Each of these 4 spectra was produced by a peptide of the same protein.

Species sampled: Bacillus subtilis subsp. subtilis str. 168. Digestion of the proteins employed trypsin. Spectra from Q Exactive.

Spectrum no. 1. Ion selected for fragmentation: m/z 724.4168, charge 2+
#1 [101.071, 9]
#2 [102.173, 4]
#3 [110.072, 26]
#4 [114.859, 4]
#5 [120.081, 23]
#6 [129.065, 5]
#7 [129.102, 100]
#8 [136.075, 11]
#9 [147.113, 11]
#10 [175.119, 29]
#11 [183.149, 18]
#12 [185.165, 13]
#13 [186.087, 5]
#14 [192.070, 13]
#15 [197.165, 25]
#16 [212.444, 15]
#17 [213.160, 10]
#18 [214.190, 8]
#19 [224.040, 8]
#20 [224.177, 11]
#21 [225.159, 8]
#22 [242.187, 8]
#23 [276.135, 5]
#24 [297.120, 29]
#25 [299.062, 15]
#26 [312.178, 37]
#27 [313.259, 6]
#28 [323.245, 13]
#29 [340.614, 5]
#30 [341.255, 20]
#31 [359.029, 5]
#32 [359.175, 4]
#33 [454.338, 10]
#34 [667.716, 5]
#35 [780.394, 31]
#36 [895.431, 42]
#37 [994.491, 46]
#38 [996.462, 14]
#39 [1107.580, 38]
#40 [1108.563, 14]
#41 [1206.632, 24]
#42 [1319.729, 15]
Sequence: KLVLVDGNSLAYR 0.99
Fragment ions:
136.075: imm Y
175.119: y(1)
185.165: internal LV-28
213.160: internal LV
214.190: a(2)
224.177: b(2)-18
225.159: b(2)-17
242.187: b(2)
313.259: a(3)
323.245: b(3)-18
341.255: b(3)
454.338: b(4)
780.394: y(7)
895.431: y(8)
994.491: y(9)
1107.580: y(10)
1206.632: y(11)
1319.729: y(12)

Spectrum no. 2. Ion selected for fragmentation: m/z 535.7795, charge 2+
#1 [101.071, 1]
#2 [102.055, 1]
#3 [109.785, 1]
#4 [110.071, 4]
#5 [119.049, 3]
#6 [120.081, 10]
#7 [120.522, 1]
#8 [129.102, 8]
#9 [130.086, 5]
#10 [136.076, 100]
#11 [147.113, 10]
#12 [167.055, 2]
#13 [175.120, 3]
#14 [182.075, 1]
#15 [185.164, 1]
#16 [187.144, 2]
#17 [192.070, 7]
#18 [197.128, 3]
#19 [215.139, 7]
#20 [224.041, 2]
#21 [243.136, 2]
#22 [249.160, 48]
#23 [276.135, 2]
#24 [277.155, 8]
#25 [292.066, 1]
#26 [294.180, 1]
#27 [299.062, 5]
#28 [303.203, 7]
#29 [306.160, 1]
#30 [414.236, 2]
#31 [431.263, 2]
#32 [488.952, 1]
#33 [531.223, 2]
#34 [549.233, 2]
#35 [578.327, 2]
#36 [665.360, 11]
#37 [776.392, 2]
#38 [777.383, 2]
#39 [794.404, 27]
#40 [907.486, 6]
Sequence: YLESFQGVK 0.99
Fragment ions:
101.071: imm Q
102.055: imm E
120.081: imm F
129.102: y(1)-18
130.086: y(1)-17
136.076: imm Y
147.113: y(1)
215.139: internal LE-28
243.136: internal LE
249.160: a(2)
276.135: internal FQ
277.155: b(2)
303.203: y(3)
414.236: y(4)-17
431.263: y(4)
578.327: y(5)
665.360: y(6)
776.392: y(7)-18
777.383: y(7)-17
794.404: y(7)
907.486: y(8)

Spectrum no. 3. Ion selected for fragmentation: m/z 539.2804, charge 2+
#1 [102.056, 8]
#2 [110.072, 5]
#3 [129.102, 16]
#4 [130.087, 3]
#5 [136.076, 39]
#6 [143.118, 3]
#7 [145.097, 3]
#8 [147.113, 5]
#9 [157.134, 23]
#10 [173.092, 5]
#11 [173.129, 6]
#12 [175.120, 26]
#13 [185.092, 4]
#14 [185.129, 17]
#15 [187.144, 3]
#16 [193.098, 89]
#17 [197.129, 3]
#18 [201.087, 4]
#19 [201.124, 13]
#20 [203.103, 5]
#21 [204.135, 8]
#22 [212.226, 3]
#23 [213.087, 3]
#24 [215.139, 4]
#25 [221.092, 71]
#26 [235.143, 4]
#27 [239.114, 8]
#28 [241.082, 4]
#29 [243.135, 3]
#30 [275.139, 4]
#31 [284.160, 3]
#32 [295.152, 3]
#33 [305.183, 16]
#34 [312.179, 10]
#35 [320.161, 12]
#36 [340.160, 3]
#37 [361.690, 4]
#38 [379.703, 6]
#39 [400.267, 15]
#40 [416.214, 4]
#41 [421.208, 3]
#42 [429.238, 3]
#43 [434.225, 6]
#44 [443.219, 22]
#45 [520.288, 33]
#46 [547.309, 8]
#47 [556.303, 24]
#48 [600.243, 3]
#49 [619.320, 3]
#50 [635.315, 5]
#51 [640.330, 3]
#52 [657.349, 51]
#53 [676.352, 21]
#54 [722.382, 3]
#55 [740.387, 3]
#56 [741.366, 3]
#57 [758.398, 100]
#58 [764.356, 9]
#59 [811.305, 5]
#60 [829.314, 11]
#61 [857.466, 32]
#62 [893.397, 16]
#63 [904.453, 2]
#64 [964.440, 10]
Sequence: GYVTTLMHR 0.99
Fragment ions:
110.072: imm H
136.076: imm Y
173.129: internal VT-28
175.120: y(1)
185.092: internal TT-18
187.144: internal TL-28
193.098: a(2)
197.129: internal TL-18
201.124: internal VT
203.103: internal TT
215.139: internal TL
221.092: b(2)
295.152: y(2)-17
312.179: y(2)
320.161: b(3)
379.703: y(6)^2
421.208: b(4)
429.238: y(7)^2
443.219: y(3)
556.303: y(4)
640.330: y(5)-17
657.349: y(5)
740.387: y(6)-18
741.366: y(6)-17
758.398: y(6)
857.466: y(7)

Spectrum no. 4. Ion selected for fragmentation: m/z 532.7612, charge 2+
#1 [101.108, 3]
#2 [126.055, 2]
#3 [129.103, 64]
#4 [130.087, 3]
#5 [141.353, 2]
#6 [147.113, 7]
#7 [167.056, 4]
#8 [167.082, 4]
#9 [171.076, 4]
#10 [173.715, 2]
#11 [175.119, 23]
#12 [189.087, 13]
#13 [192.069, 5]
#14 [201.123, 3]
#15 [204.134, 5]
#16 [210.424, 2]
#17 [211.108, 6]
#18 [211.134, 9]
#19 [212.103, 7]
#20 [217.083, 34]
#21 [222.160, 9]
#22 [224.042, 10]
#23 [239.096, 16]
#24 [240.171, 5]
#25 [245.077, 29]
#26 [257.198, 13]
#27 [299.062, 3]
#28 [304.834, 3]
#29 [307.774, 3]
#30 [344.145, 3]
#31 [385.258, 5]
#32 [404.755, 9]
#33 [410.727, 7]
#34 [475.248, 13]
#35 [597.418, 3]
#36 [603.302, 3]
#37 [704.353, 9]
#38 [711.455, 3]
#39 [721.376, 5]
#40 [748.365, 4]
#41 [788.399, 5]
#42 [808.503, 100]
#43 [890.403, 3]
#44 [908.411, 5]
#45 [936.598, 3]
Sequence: DEVTSAMRR 0.95
Fragment ions:
175.119: y(1)
217.083: a(2)
245.077: b(2)
344.145: b(3)
410.727: y(7)^2
475.248: y(8)^2
603.302: y(5)-17
704.353: y(6)-17
721.376: y(6)
890.403: b(8)

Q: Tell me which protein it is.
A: DNA polymerase I (polA, O34996).

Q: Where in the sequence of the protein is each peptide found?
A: KLVLVDGNSLAYR (6-18), DEVTSAMRR (699-707), YLESFQGVK (743-751), GYVTTLMHR (765-773).

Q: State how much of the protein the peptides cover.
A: That is 40 of 880 residues, so 5%.